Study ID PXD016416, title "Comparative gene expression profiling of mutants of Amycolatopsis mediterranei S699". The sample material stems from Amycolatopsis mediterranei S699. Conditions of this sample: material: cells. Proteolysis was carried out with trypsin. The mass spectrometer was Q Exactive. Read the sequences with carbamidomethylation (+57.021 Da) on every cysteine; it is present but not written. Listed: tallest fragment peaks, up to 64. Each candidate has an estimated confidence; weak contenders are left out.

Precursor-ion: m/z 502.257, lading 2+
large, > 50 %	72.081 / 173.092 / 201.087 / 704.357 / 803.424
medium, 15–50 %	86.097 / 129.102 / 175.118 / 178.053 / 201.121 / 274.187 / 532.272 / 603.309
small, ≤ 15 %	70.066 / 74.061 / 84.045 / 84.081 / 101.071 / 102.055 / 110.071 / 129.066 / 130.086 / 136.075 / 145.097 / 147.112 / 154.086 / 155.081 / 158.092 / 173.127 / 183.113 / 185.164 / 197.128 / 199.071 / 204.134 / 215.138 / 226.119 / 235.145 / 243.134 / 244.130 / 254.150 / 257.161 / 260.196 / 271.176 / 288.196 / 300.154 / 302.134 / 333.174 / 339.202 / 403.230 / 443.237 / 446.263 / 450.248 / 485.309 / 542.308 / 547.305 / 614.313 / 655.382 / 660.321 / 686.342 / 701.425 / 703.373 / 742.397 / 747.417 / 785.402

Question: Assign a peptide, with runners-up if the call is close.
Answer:
* AEVTAEEVR 99%

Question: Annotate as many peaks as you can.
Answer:
- 72.081: imm(V)
- 74.061: imm(T)
- 84.045: imm(E-H2O)
- 102.055: imm(E)
- 158.092: y1-NH3
- 173.092: a2
- 175.118: y1
- 201.087: b2
- 257.161: y2-NH3
- 274.187: y2
- 300.154: b3
- 302.134: internal TAE
- 403.230: y3
- 532.272: y4
- 603.309: y5
- 686.342: y6-H2O
- 704.357: y6
- 803.424: y7

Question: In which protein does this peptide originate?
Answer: FAD-dependent oxidoreductase (RAM_06330, A0A9R0NSE4), residues 237 to 245.